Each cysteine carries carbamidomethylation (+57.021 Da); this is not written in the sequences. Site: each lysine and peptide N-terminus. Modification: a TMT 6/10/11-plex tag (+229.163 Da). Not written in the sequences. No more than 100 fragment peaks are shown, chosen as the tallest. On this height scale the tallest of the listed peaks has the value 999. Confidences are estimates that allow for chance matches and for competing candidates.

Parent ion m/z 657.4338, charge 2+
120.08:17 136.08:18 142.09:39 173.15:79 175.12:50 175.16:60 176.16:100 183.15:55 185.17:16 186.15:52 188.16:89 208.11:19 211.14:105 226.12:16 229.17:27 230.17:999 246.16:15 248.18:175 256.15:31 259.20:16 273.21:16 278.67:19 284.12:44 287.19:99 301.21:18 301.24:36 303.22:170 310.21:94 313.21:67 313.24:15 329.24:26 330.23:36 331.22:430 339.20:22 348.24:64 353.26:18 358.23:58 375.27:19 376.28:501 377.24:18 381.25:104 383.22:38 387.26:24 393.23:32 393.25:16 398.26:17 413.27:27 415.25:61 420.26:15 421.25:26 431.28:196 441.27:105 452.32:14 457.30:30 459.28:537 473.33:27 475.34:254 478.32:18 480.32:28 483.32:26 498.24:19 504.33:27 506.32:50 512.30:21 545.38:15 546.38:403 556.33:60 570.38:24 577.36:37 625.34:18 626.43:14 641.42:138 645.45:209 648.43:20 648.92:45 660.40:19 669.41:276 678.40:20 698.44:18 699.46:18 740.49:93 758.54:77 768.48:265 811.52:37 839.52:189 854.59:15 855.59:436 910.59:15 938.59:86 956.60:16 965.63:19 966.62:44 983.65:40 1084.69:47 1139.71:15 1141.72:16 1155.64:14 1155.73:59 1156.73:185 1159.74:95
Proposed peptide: TQPLVAVK
Certainty: 99%
Other contenders: none found
Elemental formula: C55[13C]8H110N12[15N]2O15
Theoretical neutral mass: 1312.8484 Da
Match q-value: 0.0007
Order not shown by the fragments: none
Labelled peaks: int. PL-CO = 183.15 | int. PL = 211.14 | int. QP = 226.12 | intact tag = 230.17 | a(1)+ = 303.22 | int. PLV = 310.21 | b(1)+ = 331.22 | int. QPL = 339.20 | y(1)+ = 376.28 | int. PLVA = 381.25 | a(2)+ = 431.28 | b(2)-H2O+ = 441.27 | b(2)+ = 459.28 | y(2)+ = 475.34 | int. PLVAV = 480.32 | y(3)+ = 546.38 | b(3)+ = 556.33 | a(4)+ = 641.42 | y(4)+ = 645.45 | precursor-H2O++ = 648.43 | precursor-NH3++ = 648.92 | b(4)+ = 669.41 | a(5)+ = 740.49 | y(5)+ = 758.54 | b(5)+ = 768.48 | a(6)+ = 811.52 | b(6)+ = 839.52 | y(6)+ = 855.59 | a(7)+ = 910.59 | b(7)+ = 938.59 | y(7)-NH3+ = 966.62 | y(7)+ = 983.65

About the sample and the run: Sample: Mus musculus. Recorded for this sample: material: spinal cord, Triton X-100 insoluble fraction; extract: 0.5% Triton X-100 insoluble fraction. Protease used: trypsin. These spectra were measured on Orbitrap Fusion Lumos.